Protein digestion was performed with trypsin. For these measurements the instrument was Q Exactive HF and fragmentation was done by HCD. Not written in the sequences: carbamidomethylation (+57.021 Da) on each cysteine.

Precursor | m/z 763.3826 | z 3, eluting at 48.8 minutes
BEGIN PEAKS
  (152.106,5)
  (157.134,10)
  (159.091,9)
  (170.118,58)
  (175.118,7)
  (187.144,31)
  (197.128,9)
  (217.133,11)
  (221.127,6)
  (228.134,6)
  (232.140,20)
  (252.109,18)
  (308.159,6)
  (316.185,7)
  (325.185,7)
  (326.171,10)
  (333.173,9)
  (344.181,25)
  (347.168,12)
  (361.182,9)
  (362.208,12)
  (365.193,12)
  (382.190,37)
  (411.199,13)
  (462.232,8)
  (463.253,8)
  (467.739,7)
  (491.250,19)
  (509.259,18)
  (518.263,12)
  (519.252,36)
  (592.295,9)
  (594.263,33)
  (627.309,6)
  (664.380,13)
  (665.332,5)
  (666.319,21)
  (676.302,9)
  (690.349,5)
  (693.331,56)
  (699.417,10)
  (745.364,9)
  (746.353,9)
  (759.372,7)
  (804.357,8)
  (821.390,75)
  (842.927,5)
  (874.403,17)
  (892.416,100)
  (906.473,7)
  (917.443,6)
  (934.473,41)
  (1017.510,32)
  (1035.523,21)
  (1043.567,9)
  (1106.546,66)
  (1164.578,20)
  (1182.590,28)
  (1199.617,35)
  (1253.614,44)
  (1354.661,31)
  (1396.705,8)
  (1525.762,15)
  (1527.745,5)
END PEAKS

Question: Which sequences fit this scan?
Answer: NHIDNVQITFK[hydroxyisobutyryl]EPFGTEGR
Reliability: probable, 90%

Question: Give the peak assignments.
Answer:
175.118 → y1
228.134 → internal VQ
232.140 → y2
252.109 → b2
316.185 → internal K[hydroxyisobutyryl]E-CO
326.171 → internal K[hydroxyisobutyryl]E-H2O
344.181 → internal K[hydroxyisobutyryl]E
347.168 → b6^2
361.182 → y3
362.208 → internal FK[hydroxyisobutyryl]
365.193 → b3
382.190 → y7^2
411.199 → b7^2
462.232 → y4
463.253 → internal TFK[hydroxyisobutyryl]
467.739 → b8^2
491.250 → internal FK[hydroxyisobutyryl]E
509.259 → b9-H2O^2
518.263 → b9^2
519.252 → y5
592.295 → internal TFK[hydroxyisobutyryl]E
594.263 → b5
627.309 → y10^2
665.332 → a6
666.319 → y6
676.302 → b6-NH3
690.349 → b11-NH3^2
693.331 → b6
745.364 → y7-H2O
746.353 → y7-NH3
804.357 → b7-NH3
821.390 → b7
874.403 → y8-H2O
892.416 → y8
906.473 → a8
917.443 → b8-NH3
934.473 → b8
1017.510 → b9-H2O
1035.523 → b9
1106.546 → y9
1164.578 → b10-H2O
1182.590 → b10
1253.614 → y10
1354.661 → y11
1525.762 → b12